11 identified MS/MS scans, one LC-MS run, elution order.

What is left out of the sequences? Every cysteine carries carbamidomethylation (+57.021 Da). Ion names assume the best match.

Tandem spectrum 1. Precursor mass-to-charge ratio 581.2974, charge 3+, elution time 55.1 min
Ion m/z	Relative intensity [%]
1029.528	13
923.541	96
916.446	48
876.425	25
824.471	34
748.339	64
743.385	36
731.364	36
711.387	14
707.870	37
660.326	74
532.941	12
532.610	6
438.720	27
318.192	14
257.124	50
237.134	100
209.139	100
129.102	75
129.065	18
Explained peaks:
ion	m/z
b2	129.065
y1-H2O	129.102
b3	257.124
y7	660.326
y15(2+)	707.870
y8	731.364
y16(2+)	743.385
y10	916.446
y11	1029.528
Best candidate: GAQAAADKINAAGGVNGEK
Confidence: very likely
Lower-ranked matches: none in contention

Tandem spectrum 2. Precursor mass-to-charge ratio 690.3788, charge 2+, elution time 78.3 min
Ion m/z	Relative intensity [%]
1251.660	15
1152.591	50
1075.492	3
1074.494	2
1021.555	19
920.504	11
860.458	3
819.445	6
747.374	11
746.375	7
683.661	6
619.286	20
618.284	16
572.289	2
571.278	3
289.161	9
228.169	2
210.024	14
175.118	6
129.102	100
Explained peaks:
ion	m/z
y1	175.118
b2	228.169
y7	819.445
y8	920.504
y9	1021.555
y10	1152.591
y11	1251.660
Best candidate: KVMTTTSELITR
Confidence: near certain
Lower-ranked matches: none in contention

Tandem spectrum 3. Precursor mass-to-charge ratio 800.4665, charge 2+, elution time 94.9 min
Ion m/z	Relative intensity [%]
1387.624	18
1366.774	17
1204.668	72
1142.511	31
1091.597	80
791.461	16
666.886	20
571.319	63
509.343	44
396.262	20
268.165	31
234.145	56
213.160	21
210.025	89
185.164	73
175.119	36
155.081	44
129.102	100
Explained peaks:
ion	m/z
y1-H2O	129.102
b2	155.081
y2	234.145
b3	268.165
b4	396.262
b5	509.343
y12(2+)	666.886
parent-H2O(2+)	791.461
y10	1091.597
y11	1204.668
b13	1366.774
Best candidate: GPLKLSADKTELISK
Confidence: very likely
Lower-ranked matches: none in contention

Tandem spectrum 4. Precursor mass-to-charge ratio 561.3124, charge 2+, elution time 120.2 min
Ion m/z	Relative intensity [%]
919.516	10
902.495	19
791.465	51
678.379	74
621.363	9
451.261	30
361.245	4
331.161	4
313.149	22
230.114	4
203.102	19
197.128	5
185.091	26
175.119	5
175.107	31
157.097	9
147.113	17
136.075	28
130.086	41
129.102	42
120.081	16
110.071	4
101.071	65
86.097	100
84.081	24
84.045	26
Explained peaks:
ion	m/z
immonium Q-NH3	84.045
immonium K-NH3	84.081
immonium L/I	86.097
immonium Q	101.071
y1-H2O	129.102
y1-NH3	130.086
immonium Y	136.075
y1	147.113
a2	175.107
b2-H2O	185.091
b2	203.102
int. TQ	230.114
b3-H2O	313.149
b3	331.161
y3	361.245
y8-H2O(2+)	451.261
y5	621.363
y6	678.379
y7	791.465
y8-NH3	902.495
y8	919.516
Best candidate: TTQLGPYTLK
Confidence: near certain
Lower-ranked matches: none in contention

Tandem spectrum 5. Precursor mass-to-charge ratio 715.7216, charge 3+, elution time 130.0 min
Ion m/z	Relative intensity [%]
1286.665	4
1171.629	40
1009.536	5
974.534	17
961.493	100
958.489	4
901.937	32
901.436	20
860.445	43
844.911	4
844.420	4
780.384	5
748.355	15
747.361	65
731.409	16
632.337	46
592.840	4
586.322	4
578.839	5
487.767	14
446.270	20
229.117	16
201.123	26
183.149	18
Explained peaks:
ion	m/z
int. TV	201.123
int. ID	229.117
y4	446.270
b9(2+)	487.767
y11(2+)	586.322
b11(2+)	592.840
b6	632.337
b7	731.409
y7	747.361
y8	860.445
y9	961.493
b9	974.534
y11	1171.629
y12	1286.665
Best candidate: KFEAGVVKDPITIDADATVR
Confidence: very likely
Lower-ranked matches: none in contention

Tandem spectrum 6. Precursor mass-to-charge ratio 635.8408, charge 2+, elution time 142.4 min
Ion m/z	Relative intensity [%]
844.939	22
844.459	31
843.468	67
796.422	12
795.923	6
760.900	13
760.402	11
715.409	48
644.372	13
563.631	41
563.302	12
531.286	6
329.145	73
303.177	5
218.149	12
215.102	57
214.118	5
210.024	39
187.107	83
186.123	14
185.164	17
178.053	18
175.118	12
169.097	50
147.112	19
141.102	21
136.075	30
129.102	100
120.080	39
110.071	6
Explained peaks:
ion	m/z
y1	175.118
int. VN-CO	186.123
a2	187.107
int. VN	214.118
b2	215.102
y2	303.177
b3	329.145
y4	531.286
y5	644.372
y6	715.409
y7	843.468
Best candidate: DVNVQALVEQR
Confidence: near certain
Lower-ranked matches: none in contention

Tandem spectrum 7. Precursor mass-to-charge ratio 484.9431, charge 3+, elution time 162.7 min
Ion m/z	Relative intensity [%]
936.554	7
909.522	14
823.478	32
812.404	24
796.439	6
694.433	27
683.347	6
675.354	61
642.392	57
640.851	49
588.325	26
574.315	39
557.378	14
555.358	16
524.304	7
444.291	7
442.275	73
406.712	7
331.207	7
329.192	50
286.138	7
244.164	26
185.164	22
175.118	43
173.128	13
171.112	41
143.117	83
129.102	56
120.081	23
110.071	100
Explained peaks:
ion	m/z
y1	175.118
b3	286.138
y3	329.192
y4	442.275
y5	555.358
y6	642.392
Best candidate: LDGLLNNASIIGPR
Confidence: very likely
Lower-ranked matches: none in contention

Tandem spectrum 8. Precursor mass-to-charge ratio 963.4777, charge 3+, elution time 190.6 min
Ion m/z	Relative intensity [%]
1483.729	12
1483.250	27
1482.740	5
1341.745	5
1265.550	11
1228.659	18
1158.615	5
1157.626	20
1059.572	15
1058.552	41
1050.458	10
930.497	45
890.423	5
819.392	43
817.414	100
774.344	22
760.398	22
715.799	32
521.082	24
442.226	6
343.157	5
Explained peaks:
ion	m/z
b4	343.157
b5	442.226
y6	760.398
y7	817.414
y8	930.497
y9	1058.552
y10	1157.626
y11	1228.659
y12	1341.745
Best candidate: AAAEVESDEPQYSAVLAVQLGSQEQLR
Confidence: very likely
Lower-ranked matches: none in contention

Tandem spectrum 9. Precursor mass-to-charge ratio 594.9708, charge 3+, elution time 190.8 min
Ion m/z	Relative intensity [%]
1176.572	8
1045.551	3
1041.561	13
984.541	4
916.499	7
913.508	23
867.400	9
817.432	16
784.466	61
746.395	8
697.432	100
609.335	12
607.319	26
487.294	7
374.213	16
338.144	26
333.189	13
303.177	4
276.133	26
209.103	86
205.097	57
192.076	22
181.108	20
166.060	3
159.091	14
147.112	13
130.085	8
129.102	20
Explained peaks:
ion	m/z
y1-H2O	129.102
y1-NH3	130.085
y1	147.112
immonium W	159.091
a2	181.108
b2	209.103
y2	333.189
b3	338.144
b6	607.319
y4	609.335
y5	746.395
y6	817.432
b8	867.400
y7	916.499
y8	1045.551
y9	1176.572
Best candidate: AHELGVMEVAHYLWK
Confidence: near certain
Lower-ranked matches: none in contention

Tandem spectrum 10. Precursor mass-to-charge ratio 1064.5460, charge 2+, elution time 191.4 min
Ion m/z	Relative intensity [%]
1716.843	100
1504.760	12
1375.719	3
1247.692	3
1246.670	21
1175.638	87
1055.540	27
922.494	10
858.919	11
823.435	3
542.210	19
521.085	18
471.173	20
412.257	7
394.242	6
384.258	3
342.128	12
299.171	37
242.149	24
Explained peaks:
ion	m/z
b2	242.149
b3	299.171
int. PDE	342.128
a4	384.258
b4-H2O	394.242
b4	412.257
int. PDEE	471.173
int. PDEEA	542.210
y7	823.435
y16(2+)	858.919
y8	922.494
parent-H2O(2+)	1055.540
y11	1175.638
y12	1246.670
y13	1375.719
y14	1504.760
y16	1716.843
Best candidate: QLGLPDEEAPGVVAATEYIR
Confidence: very likely
Lower-ranked matches: none in contention

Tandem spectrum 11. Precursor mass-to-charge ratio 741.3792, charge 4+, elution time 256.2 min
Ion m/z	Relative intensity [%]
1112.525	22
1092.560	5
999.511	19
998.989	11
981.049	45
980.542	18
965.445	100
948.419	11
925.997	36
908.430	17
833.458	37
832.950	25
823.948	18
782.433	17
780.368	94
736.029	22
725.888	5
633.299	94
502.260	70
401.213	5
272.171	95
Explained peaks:
ion	m/z
y2	272.171
y3	401.213
y4	502.260
y5	633.299
b13(2+)	725.888
y6	780.368
b14(2+)	782.433
b15-H2O(2+)	823.948
b15(2+)	832.950
b15(2+) iso1	833.458
y7	908.430
b16(2+)	925.997
y8-NH3	948.419
y8	965.445
y9	1112.525
Best candidate: ALLDKHMGDKDLLLTWFGQFMTEPR
Confidence: very likely
Lower-ranked matches: none in contention

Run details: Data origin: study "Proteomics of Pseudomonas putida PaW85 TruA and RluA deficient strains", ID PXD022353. Species of origin: Pseudomonas putida KT2440. Sample conditions: strain: PaW85 (KT2440 isogenic); material: whole cells; genotype: rluA deletion; medium: M9 glucose + casamino acids; time: mid-log phase. Cleaved with trypsin. Mass spectrometer used: LTQ Orbitrap XL.